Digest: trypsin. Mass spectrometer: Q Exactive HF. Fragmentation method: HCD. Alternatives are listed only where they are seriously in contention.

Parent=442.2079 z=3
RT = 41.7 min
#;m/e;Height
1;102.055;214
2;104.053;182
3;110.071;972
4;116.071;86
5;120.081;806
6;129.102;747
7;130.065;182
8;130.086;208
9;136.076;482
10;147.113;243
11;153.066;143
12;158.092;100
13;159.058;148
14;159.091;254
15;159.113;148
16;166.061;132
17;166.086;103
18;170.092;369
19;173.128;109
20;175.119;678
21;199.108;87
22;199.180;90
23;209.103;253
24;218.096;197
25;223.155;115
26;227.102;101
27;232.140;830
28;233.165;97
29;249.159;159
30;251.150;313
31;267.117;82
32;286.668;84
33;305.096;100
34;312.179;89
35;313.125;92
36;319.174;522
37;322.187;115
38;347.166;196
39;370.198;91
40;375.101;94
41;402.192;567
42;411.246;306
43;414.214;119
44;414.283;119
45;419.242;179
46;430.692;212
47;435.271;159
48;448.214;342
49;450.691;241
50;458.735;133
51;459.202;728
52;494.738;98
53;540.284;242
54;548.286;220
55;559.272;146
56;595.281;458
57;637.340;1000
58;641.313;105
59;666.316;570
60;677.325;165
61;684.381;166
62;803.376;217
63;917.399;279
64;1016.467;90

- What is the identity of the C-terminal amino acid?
  The residue is arginine (R).

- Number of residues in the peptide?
  11 residues long.

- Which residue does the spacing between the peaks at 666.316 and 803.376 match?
  Observed 137.060, residue mass 137.059, matched to histidine (H).

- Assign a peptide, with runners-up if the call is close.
  NMYIHAFTDGR
Conf.: probable
Alternative assignments: NMYLHAFTDGR (outside chance)

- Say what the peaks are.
  104.053	imm(M)
110.071	imm(H)
120.081	imm(F)
136.076	imm(Y)
158.092	y1-NH3+
175.119	y1+
209.103	int HA
218.096	a2+
223.155	int IH-CO
232.140	y2+
251.150	int IH
322.187	int IHA
347.166	y3+
402.192	y7++
414.214	int YIH
430.692	b7-NH3++
448.214	y4+
458.735	y8++
595.281	y5+
666.316	y6+
803.376	y7+

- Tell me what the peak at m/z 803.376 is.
  That's y7+ at m/z 803.376, in other words the last 7 residues (HAFTDGR), charge 1+.

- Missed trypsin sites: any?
  No site was missed.

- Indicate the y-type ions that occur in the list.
  y1, y2, y3, y4, y5, y6, y7 and y8.